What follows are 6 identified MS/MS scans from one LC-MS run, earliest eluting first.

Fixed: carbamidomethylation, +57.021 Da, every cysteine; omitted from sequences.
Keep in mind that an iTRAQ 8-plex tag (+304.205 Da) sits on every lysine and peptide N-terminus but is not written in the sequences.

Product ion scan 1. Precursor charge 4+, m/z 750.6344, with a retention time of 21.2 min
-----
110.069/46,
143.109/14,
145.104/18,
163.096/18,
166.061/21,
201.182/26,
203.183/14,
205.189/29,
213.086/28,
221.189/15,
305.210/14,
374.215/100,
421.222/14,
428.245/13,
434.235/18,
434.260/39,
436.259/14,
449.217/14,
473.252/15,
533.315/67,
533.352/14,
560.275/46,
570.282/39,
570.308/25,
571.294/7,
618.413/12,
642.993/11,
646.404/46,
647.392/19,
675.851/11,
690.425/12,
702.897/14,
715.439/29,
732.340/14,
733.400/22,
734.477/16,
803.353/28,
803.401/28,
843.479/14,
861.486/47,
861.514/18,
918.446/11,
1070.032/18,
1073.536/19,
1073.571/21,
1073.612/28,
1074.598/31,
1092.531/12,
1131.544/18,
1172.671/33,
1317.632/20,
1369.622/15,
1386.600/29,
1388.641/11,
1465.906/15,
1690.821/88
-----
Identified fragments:
* 374.215 = y4
* 560.275 = y6 +AD
* 732.340 = y8 +GD
* 803.353 = y9 +A
* 675.851 = y11^2+ +KD
* 1690.821 = y14 +PQD
* 642.993 = y16^3+ +VH
* 1070.032 = y18^2+ +PD
* 434.260 = b1 +E
* 533.315 = b2 +V
* 646.404 = b3 +L
* 861.486 = b5 +SQ
* 1073.571 = b7 +PD
* 715.439 = b4-H2O
* 843.479 = b5-H2O
* 618.413 = a3
* 213.086 = internal-PD
* 428.245 = internal-VLSQ
* 110.069 = H immonium
* 305.210 = whole tag
First choice: EVLSQPDVHPQDKDAGDADGAAR (0.99)
Mods: only the fixed ones | Mass error: -4.0 ppm

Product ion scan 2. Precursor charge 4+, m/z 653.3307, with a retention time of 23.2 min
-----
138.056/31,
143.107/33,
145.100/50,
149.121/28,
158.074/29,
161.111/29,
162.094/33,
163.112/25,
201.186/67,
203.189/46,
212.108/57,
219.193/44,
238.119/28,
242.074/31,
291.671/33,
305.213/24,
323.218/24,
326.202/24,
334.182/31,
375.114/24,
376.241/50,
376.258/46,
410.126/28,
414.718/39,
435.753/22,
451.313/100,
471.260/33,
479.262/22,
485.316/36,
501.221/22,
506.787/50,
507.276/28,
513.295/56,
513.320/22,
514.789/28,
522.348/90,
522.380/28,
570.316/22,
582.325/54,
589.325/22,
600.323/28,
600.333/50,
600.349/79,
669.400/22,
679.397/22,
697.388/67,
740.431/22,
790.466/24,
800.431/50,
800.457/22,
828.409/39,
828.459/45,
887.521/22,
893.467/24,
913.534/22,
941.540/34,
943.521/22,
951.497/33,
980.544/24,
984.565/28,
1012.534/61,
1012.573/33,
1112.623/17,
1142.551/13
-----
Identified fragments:
* 451.313 = y1 +K
* 522.348 = y2 +A
* 669.400 = y3 +M[Oxidation]
* 740.431 = y4 +A
* 376.241 = b1 +A
* 600.333 = b3 +HS
* 697.388 = b4 +P
* 414.718 = b5^2+ +M
* 471.260 = b6^2+ +I
* 1012.573 = b7 +A
* 506.787 = b7^2+
* 790.466 = y5-CH4SO
* 887.521 = y6-CH4SO
* 582.325 = b3-H2O
* 291.671 = b3-H2O^2+
* 485.316 = a2
* 375.114 = internal-GSDD
* 305.213 = whole tag
First choice: AHSPMIAVGSDDSSPNAM[Oxidation]AK (0.90)
Mods: oxidation on M18 | Mass error: -3.9 ppm

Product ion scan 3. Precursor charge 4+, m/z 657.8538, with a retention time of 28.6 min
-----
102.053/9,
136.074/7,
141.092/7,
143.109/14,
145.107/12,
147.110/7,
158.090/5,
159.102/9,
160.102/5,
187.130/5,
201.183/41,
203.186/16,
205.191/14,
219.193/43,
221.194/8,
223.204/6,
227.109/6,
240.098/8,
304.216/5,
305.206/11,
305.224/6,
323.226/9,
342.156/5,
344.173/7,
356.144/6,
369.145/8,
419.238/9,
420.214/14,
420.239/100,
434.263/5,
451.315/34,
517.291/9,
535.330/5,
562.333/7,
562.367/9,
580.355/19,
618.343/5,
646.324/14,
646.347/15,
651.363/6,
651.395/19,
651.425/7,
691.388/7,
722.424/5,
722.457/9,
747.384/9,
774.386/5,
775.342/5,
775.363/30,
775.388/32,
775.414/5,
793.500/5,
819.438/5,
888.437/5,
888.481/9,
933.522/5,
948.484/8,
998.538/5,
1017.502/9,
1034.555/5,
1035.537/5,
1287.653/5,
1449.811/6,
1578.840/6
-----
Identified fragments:
* 451.315 = y1 +K
* 580.355 = y2 +E
* 651.395 = y3 +A
* 722.424 = y4 +A
* 420.239 = b1 +D
* 517.291 = b2 +P
* 646.324 = b3 +E
* 775.388 = b4 +E
* 1017.502 = b6 +IE
* 1449.811 = b7 +K
* 1578.840 = b8 +E
* 618.343 = a3
* 747.384 = a4
* 356.144 = internal-PEE
* 691.388 = internal-EKE
* 102.053 = E immonium
First choice: DPEEIEKEEQAAAEK (0.99)
Mods: only the fixed ones | Mass error: -7.5 ppm

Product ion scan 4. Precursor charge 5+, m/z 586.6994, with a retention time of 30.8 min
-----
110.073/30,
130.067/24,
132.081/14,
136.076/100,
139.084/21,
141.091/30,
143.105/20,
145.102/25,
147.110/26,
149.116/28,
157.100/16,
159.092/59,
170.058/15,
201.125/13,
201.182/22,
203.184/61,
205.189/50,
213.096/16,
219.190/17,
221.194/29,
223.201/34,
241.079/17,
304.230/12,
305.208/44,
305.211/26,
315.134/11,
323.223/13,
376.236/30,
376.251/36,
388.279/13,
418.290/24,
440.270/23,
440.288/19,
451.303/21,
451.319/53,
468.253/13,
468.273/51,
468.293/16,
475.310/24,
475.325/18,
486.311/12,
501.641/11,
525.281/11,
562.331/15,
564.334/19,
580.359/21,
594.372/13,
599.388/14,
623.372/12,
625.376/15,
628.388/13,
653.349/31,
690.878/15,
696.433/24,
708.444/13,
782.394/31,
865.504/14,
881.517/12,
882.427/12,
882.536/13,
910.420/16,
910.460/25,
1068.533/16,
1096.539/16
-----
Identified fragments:
* 451.319 = y1 +K
* 580.359 = y2 +E
* 468.273 = b1 +Y
* 653.349 = b3 +GQ
* 782.394 = b4 +E
* 910.460 = b5 +Q
* 1096.539 = b6 +W
* 440.288 = a1
* 1068.533 = a6
* 136.076 = Y immonium
* 159.092 = W immonium
* 305.211 = whole tag
First choice: YGQEQWEEGDLYDKEK (0.90)
Mods: only the fixed ones | Mass error: -10.3 ppm

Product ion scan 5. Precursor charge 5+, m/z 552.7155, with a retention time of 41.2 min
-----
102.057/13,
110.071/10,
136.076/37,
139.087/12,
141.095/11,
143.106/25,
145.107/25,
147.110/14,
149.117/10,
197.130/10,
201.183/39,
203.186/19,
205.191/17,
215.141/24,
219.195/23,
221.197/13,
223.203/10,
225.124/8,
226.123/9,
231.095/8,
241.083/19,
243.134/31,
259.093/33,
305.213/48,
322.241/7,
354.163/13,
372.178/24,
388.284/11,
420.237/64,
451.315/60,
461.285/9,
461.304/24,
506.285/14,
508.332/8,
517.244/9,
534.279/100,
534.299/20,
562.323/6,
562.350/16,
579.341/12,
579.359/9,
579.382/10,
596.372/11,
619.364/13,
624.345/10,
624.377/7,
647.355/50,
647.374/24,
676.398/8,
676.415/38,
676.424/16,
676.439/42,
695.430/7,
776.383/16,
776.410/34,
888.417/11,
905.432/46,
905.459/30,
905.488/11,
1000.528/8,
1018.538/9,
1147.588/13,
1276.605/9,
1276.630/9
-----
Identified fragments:
* 451.315 = y1 +K
* 579.382 = y2 +Q
* 676.424 = y3 +P
* 420.237 = b1 +D
* 534.279 = b2 +N
* 647.374 = b3 +L
* 776.410 = b4 +E
* 905.459 = b5 +E
* 1018.538 = b6 +L
* 1147.588 = b7 +E
* 1276.630 = b8 +E
* 562.350 = y2-NH3
* 888.417 = b5-NH3
* 1000.528 = b6-H2O
* 506.285 = a2
* 619.364 = a3
* 372.178 = internal-LEE
* 102.057 = E immonium
* 136.076 = Y immonium
* 305.213 = whole tag
First choice: DNLEELEEIVYKPQK (0.99)
Mods: only the fixed ones | Mass error: -4.0 ppm

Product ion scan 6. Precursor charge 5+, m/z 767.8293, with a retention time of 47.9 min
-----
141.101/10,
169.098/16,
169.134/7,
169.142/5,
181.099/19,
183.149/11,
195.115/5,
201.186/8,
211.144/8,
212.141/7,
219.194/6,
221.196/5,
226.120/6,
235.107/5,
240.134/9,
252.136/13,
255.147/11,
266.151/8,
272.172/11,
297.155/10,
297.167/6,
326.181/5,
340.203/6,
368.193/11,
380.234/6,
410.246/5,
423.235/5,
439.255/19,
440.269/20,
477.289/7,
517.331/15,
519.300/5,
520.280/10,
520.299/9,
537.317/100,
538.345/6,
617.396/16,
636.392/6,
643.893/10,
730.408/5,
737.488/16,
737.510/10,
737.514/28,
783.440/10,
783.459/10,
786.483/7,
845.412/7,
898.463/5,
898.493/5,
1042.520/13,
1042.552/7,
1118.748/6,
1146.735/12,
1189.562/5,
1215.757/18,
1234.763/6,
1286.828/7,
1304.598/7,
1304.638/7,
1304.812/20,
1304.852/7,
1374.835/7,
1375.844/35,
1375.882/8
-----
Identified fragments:
* 272.172 = y2 +PR
* 440.269 = y4 +PA
* 537.317 = y5 +P
* 636.392 = y6 +V
* 783.459 = y7 +F
* 898.493 = y8 +D
* 1042.520 = y10 +GS
* 1304.638 = y12 +DF
* 737.514 = b1 +K
* 517.331 = b5^2+
* 1146.735 = b6 +L
* 617.396 = b7^2+ +S
* 1304.812 = b8 +A
* 1375.844 = b9 +A
* 786.483 = b11^2+ +PV
* 255.147 = y2-NH3
* 326.181 = y3-NH3
* 423.235 = y4-NH3
* 520.280 = y5-NH3
* 1215.757 = b7-H2O
* 1286.828 = b8-H2O
* 1118.748 = a6
* 141.101 = internal-PA-CO
* 169.098 = internal-PA
* 183.149 = internal-PL-CO
* 211.144 = internal-PL
* 226.120 = internal-GAP
* 240.134 = internal-PAA
* 266.151 = internal-PPA
* 297.155 = internal-PAAG
* 368.193 = internal-PAAGA
* 439.255 = internal-PLLD
First choice: KPAAGLSAAPVPTAPAAGAPLLDFGSDFVPPAPR (0.90)
Mods: only the fixed ones | Mass error: -5.0 ppm

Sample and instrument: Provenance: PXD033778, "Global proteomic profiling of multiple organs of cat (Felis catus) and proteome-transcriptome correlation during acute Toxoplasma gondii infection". The biological source of the sample is Felis catus. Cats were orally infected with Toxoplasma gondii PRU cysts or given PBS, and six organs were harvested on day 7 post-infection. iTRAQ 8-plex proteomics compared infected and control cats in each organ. Sample conditions: time: 7 days post-infection. Cleavage enzyme: trypsin. Data acquired on TripleTOF 5600.